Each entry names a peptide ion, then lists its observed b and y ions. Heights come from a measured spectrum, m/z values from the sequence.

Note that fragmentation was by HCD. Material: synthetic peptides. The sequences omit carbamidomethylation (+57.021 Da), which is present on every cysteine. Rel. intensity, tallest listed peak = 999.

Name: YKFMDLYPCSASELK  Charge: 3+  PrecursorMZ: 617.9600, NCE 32
* 147.113 = 80 [y(1)]
* 260.197 = 140 [y(2)]
* 292.166 = 50 [b(2)]
* 439.234 = 30 [b(3)]
* 446.216 = 749 [y(8)(2+)]
* 476.271 = 80 [y(4)]
* 527.747 = 40 [y(9)(2+)]
* 547.309 = 60 [y(5)]
* 570.274 = 40 [b(4)]
* 634.341 = 270 [y(6)]
* 685.301 = 130 [b(5)]
* 794.371 = 280 [y(7)]
* 798.385 = 340 [b(6)]
* 891.424 = 999 [y(8)]
* 961.449 = 140 [b(7)]
* 1054.487 = 30 [y(9)]

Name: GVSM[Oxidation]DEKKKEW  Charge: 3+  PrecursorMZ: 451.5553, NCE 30
* 157.097 = 100 [b(2)]
* 205.097 = 40 [y(1)]
* 334.140 = 20 [y(2)]
* 359.716 = 20 [y(5)(2+)]
* 424.237 = 30 [y(6)(2+)]
* 446.216 = 10 [b(8)(2+)]
* 462.235 = 30 [y(3)]
* 481.751 = 30 [y(7)(2+)]
* 555.268 = 60 [y(8)(2+)]
* 598.784 = 999 [y(9)(2+)]
* 648.319 = 10 [y(10)(2+)]
* 718.425 = 30 [y(5)]
* 847.467 = 20 [y(6)]
* 962.494 = 60 [y(7)]

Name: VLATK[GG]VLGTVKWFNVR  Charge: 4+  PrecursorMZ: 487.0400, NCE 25
* 175.119 = 30 [y(1)]
* 213.160 = 290 [b(2)]
* 284.197 = 50 [b(3)]
* 361.193 = 30 [y(5)(2+)]
* 363.729 = 30 [b(6)(2+)]
* 385.245 = 20 [b(4)]
* 388.230 = 20 [y(3)]
* 407.236 = 30 [y(10)(3+)]
* 420.271 = 20 [b(7)(2+)]
* 425.240 = 160 [y(6)(2+)]
* 474.774 = 50 [y(7)(2+)]
* 520.972 = 50 [y(12)(3+)]
* 525.298 = 100 [y(8)(2+)]
* 535.299 = 80 [y(4)]
* 553.809 = 999 [y(9)(2+)]
* 554.654 = 190 [y(13)(3+)]
* 578.333 = 769 [y(14)(3+)]
* 610.351 = 629 [y(10)(2+)]
* 616.028 = 250 [y(15)(3+)]
* 627.382 = 170 [b(5)]
* 659.885 = 200 [y(11)(2+)]
* 721.378 = 160 [y(5)]
* 726.451 = 150 [b(6)]
* 780.954 = 100 [y(12)(2+)]
* 831.478 = 60 [y(13)(2+)]
* 849.473 = 50 [y(6)]
* 866.996 = 20 [y(14)(2+)]

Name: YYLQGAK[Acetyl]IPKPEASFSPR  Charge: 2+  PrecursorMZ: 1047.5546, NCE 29
* 272.172 = 20 [y(2)]
* 327.134 = 140 [b(2)]
* 359.204 = 10 [y(3)]
* 440.218 = 50 [b(3)]
* 506.272 = 10 [y(4)]
* 568.277 = 40 [b(4)]
* 593.304 = 10 [y(5)]
* 625.298 = 20 [b(5)]
* 664.341 = 50 [y(6)]
* 696.335 = 30 [b(6)]
* 699.891 = 30 [y(12)(2+)]
* 763.920 = 70 [y(14)(2+)]
* 827.949 = 80 [y(15)(2+)]
* 866.441 = 110 [b(7)]
* 884.491 = 140 [y(16)(2+)]
* 890.437 = 190 [y(8)]
* 966.023 = 30 [y(17)(2+)]
* 979.525 = 80 [b(8)]
* 1018.532 = 10 [y(9)]
* 1115.584 = 999 [y(10)]
* 1228.668 = 170 [y(11)]
* 1398.774 = 100 [y(12)]
* 1469.811 = 30 [y(13)]
* 1526.833 = 120 [y(14)]
* 1654.891 = 10 [y(15)]

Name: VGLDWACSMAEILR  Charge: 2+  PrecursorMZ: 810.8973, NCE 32
* 157.097 = 90 [b(2)]
* 175.119 = 140 [y(1)]
* 270.181 = 70 [b(3)]
* 288.203 = 80 [y(2)]
* 385.208 = 270 [b(4)]
* 401.287 = 90 [y(3)]
* 490.239 = 20 [y(8)(2+)]
* 530.330 = 100 [y(4)]
* 571.287 = 60 [b(5)]
* 601.367 = 150 [y(5)]
* 618.797 = 20 [y(10)(2+)]
* 642.325 = 50 [b(6)]
* 732.407 = 160 [y(6)]
* 819.439 = 390 [y(7)]
* 979.470 = 949 [y(8)]
* 1050.507 = 999 [y(9)]
* 1236.586 = 400 [y(10)]
* 1333.592 = 20 [b(12)]
* 1351.613 = 260 [y(11)]
* 1464.697 = 10 [y(12)]
* 1521.719 = 40 [y(13)]

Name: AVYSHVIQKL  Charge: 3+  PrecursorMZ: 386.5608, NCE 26
* 132.102 = 90 [y(1)]
* 171.113 = 270 [b(2)]
* 260.197 = 280 [y(2)]
* 369.237 = 500 [y(6)(2+)]
* 388.255 = 90 [y(3)]
* 412.753 = 330 [y(7)(2+)]
* 494.285 = 999 [y(8)(2+)]
* 501.340 = 150 [y(4)]
* 543.819 = 150 [y(9)(2+)]
* 600.408 = 170 [y(5)]
* 737.467 = 110 [y(6)]
* 824.499 = 130 [y(7)]

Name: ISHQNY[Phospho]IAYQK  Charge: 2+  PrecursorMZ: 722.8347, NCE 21
* 147.113 = 70 [y(1)]
* 275.171 = 40 [y(2)]
* 338.182 = 110 [b(3)]
* 438.235 = 80 [y(3)]
* 466.241 = 30 [b(4)]
* 509.272 = 80 [y(4)]
* 622.777 = 999 [y(9)(2+)]
* 666.293 = 230 [y(10)(2+)]
* 823.313 = 30 [b(6)]
* 936.398 = 100 [b(7)]
* 979.428 = 110 [y(7)]
* 1007.435 = 80 [b(8)]
* 1107.487 = 80 [y(8)]
* 1170.498 = 140 [b(9)]
* 1298.557 = 70 [b(10)]

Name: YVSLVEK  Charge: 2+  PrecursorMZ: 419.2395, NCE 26
* 147.113 = 30 [y(1)]
* 263.139 = 180 [b(2)]
* 276.155 = 80 [y(2)]
* 350.171 = 10 [b(3)]
* 375.224 = 60 [y(3)]
* 488.308 = 30 [y(4)]
* 575.340 = 999 [y(5)]
* 674.408 = 210 [y(6)]

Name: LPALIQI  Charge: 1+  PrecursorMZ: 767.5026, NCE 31
* 211.144 = 110 [b(2)]
* 260.160 = 110 [y(2)]
* 282.181 = 909 [b(3)]
* 373.245 = 50 [y(3)]
* 395.265 = 999 [b(4)]
* 508.349 = 360 [b(5)]
* 636.408 = 160 [b(6)]
* 654.419 = 150 [y(6)]

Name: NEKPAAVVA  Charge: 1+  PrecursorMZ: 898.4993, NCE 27
* 244.093 = 120 [b(2)]
* 372.188 = 80 [b(3)]
* 527.319 = 999 [y(6)]
* 540.278 = 180 [b(5)]
* 611.315 = 340 [b(6)]
* 655.414 = 230 [y(7)]
* 710.383 = 759 [b(7)]
* 809.452 = 709 [b(8)]

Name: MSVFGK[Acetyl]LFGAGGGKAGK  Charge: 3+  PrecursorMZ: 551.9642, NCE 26
* 147.113 = 10 [y(1)]
* 204.134 = 30 [y(2)]
* 219.080 = 170 [b(2)]
* 275.171 = 30 [y(3)]
* 287.669 = 50 [y(7)(2+)]
* 318.148 = 70 [b(3)]
* 323.188 = 40 [y(8)(2+)]
* 346.675 = 30 [b(6)(2+)]
* 351.698 = 80 [y(9)(2+)]
* 403.217 = 20 [b(7)(2+)]
* 425.233 = 110 [y(10)(2+)]
* 460.288 = 20 [y(5)]
* 465.217 = 20 [b(4)]
* 476.752 = 10 [b(8)(2+)]
* 481.775 = 60 [y(11)(2+)]
* 505.262 = 30 [b(9)(2+)]
* 517.309 = 40 [y(6)]
* 566.827 = 60 [y(12)(2+)]
* 574.331 = 220 [y(7)]
* 595.338 = 480 [y(13)(2+)]
* 645.368 = 90 [y(8)]
* 668.872 = 999 [y(14)(2+)]
* 692.344 = 60 [b(6)]
* 702.389 = 310 [y(9)]
* 718.406 = 599 [y(15)(2+)]
* 761.922 = 829 [y(16)(2+)]
* 805.428 = 60 [b(7)]
* 849.458 = 200 [y(10)]
* 962.542 = 100 [y(11)]
* 1009.518 = 20 [b(9)]
* 1189.669 = 20 [y(13)]

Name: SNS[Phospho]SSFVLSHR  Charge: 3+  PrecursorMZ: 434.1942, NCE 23
* 175.119 = 110 [y(1)]
* 200.109 = 70 [y(3)(2+)]
* 202.082 = 200 [b(2)]
* 256.651 = 280 [y(4)(2+)]
* 306.185 = 110 [y(5)(2+)]
* 312.178 = 120 [y(2)]
* 369.081 = 20 [b(3)]
* 379.719 = 50 [y(6)(2+)]
* 399.210 = 819 [y(3)]
* 423.235 = 130 [y(7)(2+)]
* 466.751 = 130 [y(8)(2+)]
* 512.294 = 999 [y(4)]
* 543.145 = 50 [b(5)]
* 550.250 = 320 [y(9)(2+)]
* 607.272 = 60 [y(10)(2+)]
* 611.362 = 210 [y(5)]
* 690.213 = 80 [b(6)]
* 758.431 = 50 [y(6)]
* 789.281 = 50 [b(7)]

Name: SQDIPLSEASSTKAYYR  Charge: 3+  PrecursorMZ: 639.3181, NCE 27
* 175.119 = 10 [y(1)]
* 216.098 = 140 [b(2)]
* 331.125 = 290 [b(3)]
* 444.209 = 50 [b(4)]
* 572.283 = 20 [y(4)]
* 631.804 = 70 [y(11)(2+)]
* 688.346 = 40 [y(12)(2+)]
* 700.378 = 10 [y(5)]
* 736.873 = 999 [y(13)(2+)]
* 793.415 = 80 [y(14)(2+)]
* 801.425 = 10 [y(6)]
* 850.928 = 240 [y(15)(2+)]
* 888.457 = 20 [y(7)]
* 975.489 = 30 [y(8)]
* 1046.526 = 20 [y(9)]
* 1262.601 = 40 [y(11)]

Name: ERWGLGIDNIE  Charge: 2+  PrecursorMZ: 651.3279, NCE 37
* 148.060 = 270 [y(1)]
* 261.145 = 170 [y(2)]
* 286.151 = 140 [b(2)]
* 350.182 = 30 [b(6)(2+)]
* 472.230 = 30 [b(3)]
* 529.252 = 90 [b(4)]
* 642.336 = 230 [b(5)]
* 699.357 = 559 [b(6)]
* 812.441 = 210 [b(7)]
* 927.468 = 999 [b(8)]
* 1041.511 = 829 [b(9)]